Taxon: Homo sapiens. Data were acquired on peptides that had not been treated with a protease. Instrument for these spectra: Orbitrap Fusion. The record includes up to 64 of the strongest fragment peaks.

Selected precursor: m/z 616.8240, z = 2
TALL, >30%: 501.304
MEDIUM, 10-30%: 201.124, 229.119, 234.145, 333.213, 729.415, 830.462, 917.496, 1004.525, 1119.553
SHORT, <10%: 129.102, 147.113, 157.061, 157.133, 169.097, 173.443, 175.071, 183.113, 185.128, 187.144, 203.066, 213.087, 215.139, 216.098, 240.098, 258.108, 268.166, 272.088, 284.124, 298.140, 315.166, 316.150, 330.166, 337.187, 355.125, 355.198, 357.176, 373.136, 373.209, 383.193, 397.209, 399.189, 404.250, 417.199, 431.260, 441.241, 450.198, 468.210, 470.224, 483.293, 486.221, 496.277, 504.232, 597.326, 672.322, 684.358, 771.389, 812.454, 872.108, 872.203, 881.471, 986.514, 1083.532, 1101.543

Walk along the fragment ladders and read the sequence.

Precursor neutral mass is 1231.633 Da (m/z 616.8240, charge state 2+).

y-ion ladder, read starting at the C-terminus, from H2O plus a proton (19.018):
y1 147.113: +128.095 = K
y2 234.145: +87.032 = S
y3 333.213: +99.068 = V
y4 404.250: +71.037 = A
y5 501.304: +97.054 = P
y7 729.415: +228.111 = a mass that would fit D + L/I, or E + V, or M + P
y8 830.462: +101.047 = T
y9 917.496: +87.034 = S
y10 1004.525: +87.029 = S
y11 1119.553: +115.028 = D
From the last y ion up to MH+: 113.09 = L/I

The b ions, taken from the N-terminus, build up from a proton (1.007):
b2 229.119: +228.112 = a mass that would fit D + L/I, or E + V, or M + P
b3 316.150: +87.031 = S
b5 504.232: +188.082 = a mass that would fit S + T

Reading, N- to C-terminus: LDSST[gap 228.111]PAVSK (unresolved stretches are given as masses). L is written for L/I.

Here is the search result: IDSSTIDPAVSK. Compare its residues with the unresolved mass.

228.111: ID, 228.111 by calculation
Its calculated mass is 1231.630 Da, and the precursor gives 1231.633.

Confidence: 0.99
Ions assigned: 129.102: y1-18; 147.113: y1; 157.061: internal-SS-18; 169.097: internal-PA; 175.071: internal-SS; 187.144: internal-TI-28; 201.124: a2; 203.066: internal-DS; 213.087: internal-DP; 215.139: internal-TI; 229.119: b2; 234.145: y2; 268.166: internal-PAV; 284.124: internal-DPA; 298.140: b3-18; 316.150: b3; 330.166: internal-TID; 333.213: y3; 355.198: internal-PAVS; 383.193: internal-DPAV; 397.209: internal-IDPA; 404.250: y4; 417.199: internal-STID; 483.293: y5-18; 486.221: b5-18; 501.304: y5; 504.232: b5; 729.415: y7; 812.454: y8-18; 830.462: y8; 917.496: y9; 986.514: y10-18; 1004.525: y10; 1101.543: y11-18; 1119.553: y11